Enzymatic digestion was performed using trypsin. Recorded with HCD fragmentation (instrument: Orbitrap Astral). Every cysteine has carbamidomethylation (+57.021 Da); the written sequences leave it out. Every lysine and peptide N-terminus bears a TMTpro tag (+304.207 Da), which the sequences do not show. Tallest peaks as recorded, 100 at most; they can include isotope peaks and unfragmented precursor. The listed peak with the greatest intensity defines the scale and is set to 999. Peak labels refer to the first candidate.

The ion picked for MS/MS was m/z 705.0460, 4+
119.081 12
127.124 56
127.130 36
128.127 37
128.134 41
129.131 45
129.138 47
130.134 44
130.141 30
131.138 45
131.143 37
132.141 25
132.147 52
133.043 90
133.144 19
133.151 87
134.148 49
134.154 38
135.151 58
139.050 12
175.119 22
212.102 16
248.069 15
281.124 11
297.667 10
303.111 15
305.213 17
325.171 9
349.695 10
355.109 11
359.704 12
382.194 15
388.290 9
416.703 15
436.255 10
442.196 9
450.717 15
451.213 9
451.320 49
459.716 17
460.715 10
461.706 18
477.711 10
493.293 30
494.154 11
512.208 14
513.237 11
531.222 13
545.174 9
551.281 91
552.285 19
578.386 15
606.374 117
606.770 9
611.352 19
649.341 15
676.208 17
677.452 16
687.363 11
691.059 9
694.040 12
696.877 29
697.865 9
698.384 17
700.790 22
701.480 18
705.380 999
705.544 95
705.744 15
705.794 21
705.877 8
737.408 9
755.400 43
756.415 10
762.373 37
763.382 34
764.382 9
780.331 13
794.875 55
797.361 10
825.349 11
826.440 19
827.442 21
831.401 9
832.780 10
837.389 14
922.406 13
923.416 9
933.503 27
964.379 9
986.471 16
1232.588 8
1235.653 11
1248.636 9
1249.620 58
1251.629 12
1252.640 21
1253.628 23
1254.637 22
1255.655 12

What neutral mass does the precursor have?
2816.155 Da = 4 × (m/z − 1.00728).

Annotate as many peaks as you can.
451.320 is y1 | 611.352 is y2 | 698.384 is y3 | 349.695 is y3++ | 755.400 is y4 | 826.440 is y5 | 986.471 is y6 | 436.255 is b1 | 551.281 is b2 | 762.373 is b4 | 922.406 is b5 | 297.667 is y2-NH3++ | 780.331 is y12-H2O++ | 700.790 is parent-NH3++++ | 303.111 is internal CAA | 133.043 is imm C(cam) | 305.213 is cleaved tag | 127.124 is reporter | 127.130 is reporter | 128.127 is reporter | 128.134 is reporter | 129.131 is reporter | 129.138 is reporter | 130.134 is reporter | 130.141 is reporter | 131.138 is reporter | 131.143 is reporter | 132.141 is reporter | 132.147 is reporter | 133.144 is reporter | 133.151 is reporter | 134.148 is reporter | 134.154 is reporter | 135.151 is reporter | 552.285 is b2 isotope | 763.382 is b4 isotope | 764.382 is b4 2nd isotope | 923.416 is b5 isotope

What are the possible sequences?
{"MDPNCSCAAGDSCTCAGSCK": "high"}